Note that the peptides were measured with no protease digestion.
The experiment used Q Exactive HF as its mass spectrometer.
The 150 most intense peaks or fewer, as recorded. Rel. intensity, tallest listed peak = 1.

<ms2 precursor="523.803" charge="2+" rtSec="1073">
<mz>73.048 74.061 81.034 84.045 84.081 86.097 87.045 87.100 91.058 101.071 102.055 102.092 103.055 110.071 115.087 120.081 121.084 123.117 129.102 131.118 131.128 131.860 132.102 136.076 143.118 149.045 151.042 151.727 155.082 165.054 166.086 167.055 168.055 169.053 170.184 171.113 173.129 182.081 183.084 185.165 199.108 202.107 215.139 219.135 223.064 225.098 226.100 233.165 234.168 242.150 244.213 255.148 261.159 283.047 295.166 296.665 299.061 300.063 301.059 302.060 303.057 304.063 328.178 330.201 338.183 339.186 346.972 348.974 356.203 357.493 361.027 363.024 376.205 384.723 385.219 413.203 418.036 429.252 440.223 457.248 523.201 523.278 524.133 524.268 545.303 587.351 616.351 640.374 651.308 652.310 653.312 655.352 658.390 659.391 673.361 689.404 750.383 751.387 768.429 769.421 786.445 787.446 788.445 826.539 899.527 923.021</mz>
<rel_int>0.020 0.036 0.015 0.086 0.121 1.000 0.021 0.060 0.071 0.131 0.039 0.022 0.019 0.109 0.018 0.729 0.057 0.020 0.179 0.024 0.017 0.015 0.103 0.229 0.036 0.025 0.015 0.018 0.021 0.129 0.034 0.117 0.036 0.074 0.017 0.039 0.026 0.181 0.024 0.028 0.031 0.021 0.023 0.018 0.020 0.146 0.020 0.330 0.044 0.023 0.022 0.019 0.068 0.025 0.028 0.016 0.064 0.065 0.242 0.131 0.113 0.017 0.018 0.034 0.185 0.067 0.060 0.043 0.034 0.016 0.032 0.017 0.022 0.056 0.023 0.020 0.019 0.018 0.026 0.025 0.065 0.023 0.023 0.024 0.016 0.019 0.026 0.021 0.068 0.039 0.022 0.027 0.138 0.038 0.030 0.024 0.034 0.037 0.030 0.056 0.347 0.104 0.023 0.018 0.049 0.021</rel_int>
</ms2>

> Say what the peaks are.
T immonium 74.061, Q-NH3 immonium 84.045, L/I immonium 86.097, L/I immonium iso1 87.100, Q immonium 101.071, F immonium 120.081, F immonium iso1 121.084, y1 132.102, int TP-CO 171.113, int TP 199.108, y2-H2O 215.139, a2 233.165, a2 iso1 234.168, int LQ 242.150, b2 261.159, y3 330.201, int QAR 356.203, y7-H2O^2 384.723, y7-NH3^2 385.219, int QART 457.248, y5 587.351, b5 616.351, y6-H2O 640.374, y6 658.390, y6 iso1 659.391, y7-H2O 768.429, y7-NH3 769.421, y7 786.445, y7 iso1 787.446, y7 iso2 788.445, y8 899.527

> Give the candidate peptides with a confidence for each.
FLQARTPTL - secure

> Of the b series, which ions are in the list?
b2 and b5.

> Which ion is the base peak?
m/z 86.097 is labelled L/I immonium, which refers to the immonium ion of leucine or isoleucine.